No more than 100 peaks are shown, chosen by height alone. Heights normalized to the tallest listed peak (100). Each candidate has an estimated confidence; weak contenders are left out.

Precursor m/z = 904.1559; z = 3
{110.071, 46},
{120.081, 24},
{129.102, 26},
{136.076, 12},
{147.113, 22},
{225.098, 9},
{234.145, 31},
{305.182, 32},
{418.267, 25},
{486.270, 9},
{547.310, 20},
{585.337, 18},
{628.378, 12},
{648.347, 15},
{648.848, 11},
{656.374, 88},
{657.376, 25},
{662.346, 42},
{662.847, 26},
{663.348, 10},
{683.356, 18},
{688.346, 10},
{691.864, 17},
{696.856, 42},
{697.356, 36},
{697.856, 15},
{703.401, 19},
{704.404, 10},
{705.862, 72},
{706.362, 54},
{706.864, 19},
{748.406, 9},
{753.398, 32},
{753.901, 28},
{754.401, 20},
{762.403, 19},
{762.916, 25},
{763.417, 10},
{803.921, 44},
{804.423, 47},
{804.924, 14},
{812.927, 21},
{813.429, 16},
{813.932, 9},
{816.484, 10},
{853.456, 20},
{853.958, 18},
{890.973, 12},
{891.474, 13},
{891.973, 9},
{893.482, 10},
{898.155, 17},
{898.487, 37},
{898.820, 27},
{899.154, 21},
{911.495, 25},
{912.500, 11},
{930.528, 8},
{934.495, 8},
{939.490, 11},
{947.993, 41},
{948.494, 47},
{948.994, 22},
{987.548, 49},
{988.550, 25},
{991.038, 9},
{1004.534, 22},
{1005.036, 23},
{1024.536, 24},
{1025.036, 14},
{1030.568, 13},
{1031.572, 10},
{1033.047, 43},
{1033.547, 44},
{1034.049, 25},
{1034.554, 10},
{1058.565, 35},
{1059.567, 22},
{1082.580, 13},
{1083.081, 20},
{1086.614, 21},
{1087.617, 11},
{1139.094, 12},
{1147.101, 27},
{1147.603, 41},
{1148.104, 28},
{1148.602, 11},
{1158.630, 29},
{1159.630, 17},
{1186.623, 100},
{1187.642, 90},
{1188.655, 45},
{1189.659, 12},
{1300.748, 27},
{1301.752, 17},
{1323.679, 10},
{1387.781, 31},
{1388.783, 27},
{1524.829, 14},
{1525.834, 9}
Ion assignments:
110.071: Imm-H
120.081: Imm-F
129.102: y1-H2O
147.113: y1
225.098: int HS
234.145: y2
305.182: y3
418.267: y4
486.270: b4
547.310: y5
585.337: b5
628.378: a6
656.374: b6
657.376: b6 M+1
662.346: b12++
662.847: b12++ M+1
663.348: b12++ M+2
696.856: b13-H2O++
697.356: b13-H2O++ M+1
697.856: b13-H2O++ M+2
703.401: y7
704.404: y7 M+1
705.862: b13++
706.362: b13++ M+1
706.864: b13++ M+2
753.398: b14-H2O++
753.901: b14-H2O++ M+1
754.401: b14-H2O++ M+2
762.403: b14++
803.921: b15-H2O++
804.423: b15-H2O++ M+1
804.924: b15-H2O++ M+2
812.927: b15++
813.429: b15++ M+1
813.932: b15++ M+2
816.484: y8
853.456: b16-H2O++
853.958: b16-H2O++ M+1
890.973: b17++
891.474: b17++ M+1
891.973: b17++ M+2
898.155: p-H2O+++
898.487: p-NH3+++
898.820: p-NH3+++ M+1
899.154: p-NH3+++ M+2
911.495: b9
912.500: b9 M+1
930.528: y9
947.993: b18++
948.494: b18++ M+1
948.994: b18++ M+2
987.548: y10
988.550: y10 M+1
1004.534: b19++
1005.036: b19++ M+1
1024.536: b20-NH3++
1025.036: b20-NH3++ M+1
1030.568: a10
1031.572: a10 M+1
1033.047: b20++
1033.547: b20++ M+1
1034.049: b20++ M+2
1034.554: b20++ M+3
1058.565: b10
1059.567: b10 M+1
1082.580: b21++
1083.081: b21++ M+1
1086.614: y11
1087.617: y11 M+1
1147.101: b22++
1147.603: b22++ M+1
1148.104: b22++ M+2
1148.602: b22++ M+3
1158.630: a11
1159.630: a11 M+1
1186.623: b11
1300.748: y13
1301.752: y13 M+1
1323.679: b12
1387.781: y14
1388.783: y14 M+1
1524.829: y15
1525.834: y15 M+1
Sequence: RLSEVAPGTFQHSITVGNLGVEIASK [0.99]
Mods: none
Formula: C119H196N34O38
Calculated monoisotopic mass: 2709.4450 Da
Error: +0.3 ppm
Explained intensity: 87%
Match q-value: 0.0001
Stretches of unproven order: R1-E4, P7-T9

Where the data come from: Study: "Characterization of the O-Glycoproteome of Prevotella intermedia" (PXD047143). The sample is from Prevotella intermedia ATCC 25611 = DSM 20706. The protein sample was treated with trypsin for digestion. The spectra were recorded on Orbitrap Fusion Lumos.